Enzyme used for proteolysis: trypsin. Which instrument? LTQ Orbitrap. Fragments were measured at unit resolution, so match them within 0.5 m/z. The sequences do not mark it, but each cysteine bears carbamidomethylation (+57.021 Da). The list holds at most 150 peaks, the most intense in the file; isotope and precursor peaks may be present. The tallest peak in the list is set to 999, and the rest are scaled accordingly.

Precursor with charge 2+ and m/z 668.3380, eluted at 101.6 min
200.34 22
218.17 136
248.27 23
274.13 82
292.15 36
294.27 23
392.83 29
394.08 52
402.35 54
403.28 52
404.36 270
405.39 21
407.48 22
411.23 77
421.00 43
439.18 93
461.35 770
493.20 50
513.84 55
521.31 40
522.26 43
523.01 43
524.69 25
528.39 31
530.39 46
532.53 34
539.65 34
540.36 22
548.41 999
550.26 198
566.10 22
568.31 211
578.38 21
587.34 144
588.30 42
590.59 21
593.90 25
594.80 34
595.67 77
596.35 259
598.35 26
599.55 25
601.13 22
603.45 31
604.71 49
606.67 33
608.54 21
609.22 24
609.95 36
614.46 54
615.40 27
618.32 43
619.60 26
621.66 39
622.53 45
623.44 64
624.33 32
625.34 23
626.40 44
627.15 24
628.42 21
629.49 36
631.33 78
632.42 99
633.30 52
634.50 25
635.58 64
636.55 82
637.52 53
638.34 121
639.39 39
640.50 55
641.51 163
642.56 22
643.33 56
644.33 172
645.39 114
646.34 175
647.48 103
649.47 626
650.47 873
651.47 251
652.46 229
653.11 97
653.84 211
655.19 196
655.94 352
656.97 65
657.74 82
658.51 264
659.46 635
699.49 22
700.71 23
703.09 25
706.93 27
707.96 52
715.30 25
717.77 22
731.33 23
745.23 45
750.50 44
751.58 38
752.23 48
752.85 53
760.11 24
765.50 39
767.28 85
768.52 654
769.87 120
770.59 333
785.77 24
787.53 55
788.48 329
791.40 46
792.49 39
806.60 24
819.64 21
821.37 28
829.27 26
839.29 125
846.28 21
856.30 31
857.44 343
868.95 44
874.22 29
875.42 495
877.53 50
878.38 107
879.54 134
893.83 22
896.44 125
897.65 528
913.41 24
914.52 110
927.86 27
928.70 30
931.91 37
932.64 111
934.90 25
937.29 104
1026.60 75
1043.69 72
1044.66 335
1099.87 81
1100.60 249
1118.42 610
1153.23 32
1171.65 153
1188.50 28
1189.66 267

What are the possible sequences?
GSFFETLSGWAK[Label:13C(6)]
Certainty: 0.99

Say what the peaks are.
b3-18: 274.13
b3: 292.15
b4: 439.18
a5: 540.36
b5-18: 550.26
b5: 568.31
y10^2: 596.35
parent-18^2: 659.46
y7-18: 750.50
y7: 768.52
y8-18: 879.54
y8: 897.65
y9-18: 1026.60
y9: 1044.66